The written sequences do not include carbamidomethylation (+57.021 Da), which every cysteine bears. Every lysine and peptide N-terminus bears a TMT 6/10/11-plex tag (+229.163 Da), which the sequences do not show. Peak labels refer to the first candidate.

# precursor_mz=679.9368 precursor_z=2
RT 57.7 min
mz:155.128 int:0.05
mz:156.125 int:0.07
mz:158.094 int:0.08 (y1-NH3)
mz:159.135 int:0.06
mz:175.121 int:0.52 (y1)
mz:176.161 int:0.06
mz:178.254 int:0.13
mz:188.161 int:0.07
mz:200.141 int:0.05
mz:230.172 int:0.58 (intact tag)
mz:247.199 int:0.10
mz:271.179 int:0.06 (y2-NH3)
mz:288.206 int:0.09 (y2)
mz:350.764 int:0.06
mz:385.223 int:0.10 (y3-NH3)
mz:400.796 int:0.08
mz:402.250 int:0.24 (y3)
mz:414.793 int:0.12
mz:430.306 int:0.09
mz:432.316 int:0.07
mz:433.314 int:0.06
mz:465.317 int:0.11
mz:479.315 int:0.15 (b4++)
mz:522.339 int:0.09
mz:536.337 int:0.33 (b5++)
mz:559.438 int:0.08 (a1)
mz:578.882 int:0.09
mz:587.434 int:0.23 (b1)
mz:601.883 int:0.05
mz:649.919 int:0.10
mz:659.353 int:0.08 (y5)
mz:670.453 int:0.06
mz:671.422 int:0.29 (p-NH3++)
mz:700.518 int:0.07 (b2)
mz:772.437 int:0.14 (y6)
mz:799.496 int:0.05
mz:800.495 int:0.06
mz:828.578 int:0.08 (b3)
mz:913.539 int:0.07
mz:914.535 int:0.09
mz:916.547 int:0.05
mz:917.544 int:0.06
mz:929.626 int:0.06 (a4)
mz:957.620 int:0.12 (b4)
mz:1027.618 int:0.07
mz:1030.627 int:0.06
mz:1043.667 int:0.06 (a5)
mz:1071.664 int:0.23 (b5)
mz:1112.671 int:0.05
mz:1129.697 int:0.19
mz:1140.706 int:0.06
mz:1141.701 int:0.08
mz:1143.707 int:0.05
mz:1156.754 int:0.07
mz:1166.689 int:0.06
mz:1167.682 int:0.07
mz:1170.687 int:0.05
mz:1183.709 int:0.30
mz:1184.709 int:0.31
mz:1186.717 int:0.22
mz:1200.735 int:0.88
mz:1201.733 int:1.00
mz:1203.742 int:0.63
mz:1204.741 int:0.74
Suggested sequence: KLQENLR (high)
Modifications: only the fixed ones
Molecular formula: C54[13C]8H109N15[15N]2O16
Monoisotopic mass: 1357.8447 Da
From protein: DNA polymerase I (polA, B8FU82)
Position in protein: 224-230
Neutral mass: 1357.859 Da

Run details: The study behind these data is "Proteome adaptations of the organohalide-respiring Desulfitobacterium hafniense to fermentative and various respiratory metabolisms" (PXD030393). Sample species: Desulfitobacterium hafniense DCB-2. Experimental condition: strain: DCB-2; material: cells; extract: OFF-Gel peptide fraction; fraction: 12. The sample was digested using trypsin. Setup: Orbitrap Fusion Lumos, HCD.